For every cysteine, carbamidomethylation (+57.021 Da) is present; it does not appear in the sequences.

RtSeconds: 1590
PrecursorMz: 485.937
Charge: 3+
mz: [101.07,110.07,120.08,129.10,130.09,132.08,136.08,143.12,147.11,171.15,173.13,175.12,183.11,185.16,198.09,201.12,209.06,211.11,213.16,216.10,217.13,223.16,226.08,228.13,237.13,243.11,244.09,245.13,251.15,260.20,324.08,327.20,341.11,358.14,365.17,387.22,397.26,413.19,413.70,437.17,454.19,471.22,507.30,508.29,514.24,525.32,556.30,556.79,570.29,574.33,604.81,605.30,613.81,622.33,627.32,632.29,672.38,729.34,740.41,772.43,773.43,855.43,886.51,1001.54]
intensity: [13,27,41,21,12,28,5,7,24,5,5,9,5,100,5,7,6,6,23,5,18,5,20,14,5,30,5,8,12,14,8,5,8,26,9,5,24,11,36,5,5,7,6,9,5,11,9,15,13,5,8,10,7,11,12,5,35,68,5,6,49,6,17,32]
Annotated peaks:
147.11,y1
260.20,y2
397.26,y3
525.32,y4
672.38,y5
773.43,y6
387.22,y6²⁺
886.51,y7
1001.54,y8
622.33,y10²⁺
213.16,b2
327.20,b3
570.29,b5
129.10,y1-H2O
130.09,y1-NH3
507.30,y4-H2O
508.29,y4-NH3
556.30,y9-H2O²⁺
556.79,y9-NH3²⁺
613.81,y10-NH3²⁺
185.16,a2
216.10,internal QD-CO
223.16,internal HI-CO
228.13,internal LN
243.11,internal NQ
244.09,internal QD
251.15,internal HI
358.14,internal NQD
413.19,internal FQH
471.22,internal LNQD
514.24,internal TFQH
101.07,immonium Q
110.07,immonium H
120.08,immonium F
Suggested sequence: VLNQDLTFQHIK
Confidence: secure
Theoretical neutral mass: 1454.7882 Da
Intensity explained: 66%
Backbone bonds with an ion: 10 of 11
Source protein: Lysophospholipase-like protein 1 (LYPLAL1, Q5VWZ2)
Residues the ladder does not order: V1-L2

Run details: The sample material stems from Homo sapiens. Sample conditions: run type: fraction series; strain: Hep3B; material: cells; health: hepatocellular carcinoma; method: Q Exactive, data-dependent LC-MS/MS; fraction: fraction 11. Fragmented by HCD.